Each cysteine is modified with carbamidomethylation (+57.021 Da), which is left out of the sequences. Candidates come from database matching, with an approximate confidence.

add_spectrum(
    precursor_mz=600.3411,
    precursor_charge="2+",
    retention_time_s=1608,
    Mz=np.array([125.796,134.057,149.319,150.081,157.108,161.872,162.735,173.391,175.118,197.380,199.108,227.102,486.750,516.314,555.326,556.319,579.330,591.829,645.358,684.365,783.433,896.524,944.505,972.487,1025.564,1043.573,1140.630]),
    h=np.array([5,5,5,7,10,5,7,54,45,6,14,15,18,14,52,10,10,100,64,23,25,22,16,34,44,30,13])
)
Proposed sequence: RVAIDEVIER
Assignment confidence: 99%
Alternatives: none
Molecular formula: C51H90N16O17 | Bonds covered: 7 of 9 | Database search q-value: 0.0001 | Protein: L-glutamate gamma-semialdehyde dehydrogenase (rocA2, A0A0D8FUP3) | Location: 209-218 | Species: Ferrimicrobium acidiphilum | Observed mass: 1198.668 Da
Explained peaks:
157.108: y1-H2O
175.118: y1
516.314: y4
555.326: b5
591.829: prec-NH3^2
645.358: y5
684.365: b6
783.433: b7
896.524: b8
944.505: y8
1025.564: b9
1043.573: y9

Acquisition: Derived from Ferrimicrobium acidiphilum DSM 19497. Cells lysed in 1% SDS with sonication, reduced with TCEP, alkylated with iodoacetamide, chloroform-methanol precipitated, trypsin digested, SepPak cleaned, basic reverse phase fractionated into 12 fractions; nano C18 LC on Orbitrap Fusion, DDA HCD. Conditions of this sample: run type: fraction series; strain: DSM 19497; material: cells; fraction: basic reverse phase fraction 05. Proteolysis: trypsin. Instrument used: Orbitrap Fusion. Fragmentation used: HCD.